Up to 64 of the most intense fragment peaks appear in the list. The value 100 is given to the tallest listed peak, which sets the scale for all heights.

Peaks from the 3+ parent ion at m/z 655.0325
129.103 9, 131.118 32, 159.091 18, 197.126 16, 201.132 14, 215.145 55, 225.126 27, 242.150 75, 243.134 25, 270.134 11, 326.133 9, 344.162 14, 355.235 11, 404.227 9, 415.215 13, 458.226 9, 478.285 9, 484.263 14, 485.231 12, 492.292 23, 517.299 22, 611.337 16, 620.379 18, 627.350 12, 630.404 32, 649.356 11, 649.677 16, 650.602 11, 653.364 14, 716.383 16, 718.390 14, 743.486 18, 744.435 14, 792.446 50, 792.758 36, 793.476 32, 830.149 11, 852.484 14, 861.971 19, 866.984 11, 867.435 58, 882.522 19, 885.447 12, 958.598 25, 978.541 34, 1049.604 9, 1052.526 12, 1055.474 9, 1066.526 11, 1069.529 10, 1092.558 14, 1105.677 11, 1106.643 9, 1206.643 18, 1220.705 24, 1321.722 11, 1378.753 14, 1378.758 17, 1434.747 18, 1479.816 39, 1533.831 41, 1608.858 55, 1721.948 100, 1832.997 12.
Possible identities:
1) LQIETGTDFSKLLLTGAR 0.99
Theoretical neutral mass: 1962.0786 Da; Explained intensity: 37%; Backbone bonds with an ion: 12 of 17; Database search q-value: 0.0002; From protein: Titin (A0A8P4FY84); Position in protein: 10989-11006; Protein's organism: Dicentrarchus labrax
Explained peaks:
  225.13 b2-NH3
  242.15 b2
  355.24 b3
  404.23 y4
  517.30 y5
  630.40 y6
  649.36 prec-NH3^3+
  743.49 y7
  852.48 y16-H2O^2+
  958.60 y9
  1105.68 y10
  1220.71 y11
  1321.72 y12
  1378.76 y13
  1479.82 y14
  1608.86 y15
  1721.95 y16
  1833.00 y17-NH3

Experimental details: Organism: Dicentrarchus labrax. The protease here was trypsin. MS/MS acquired on TripleTOF 5600.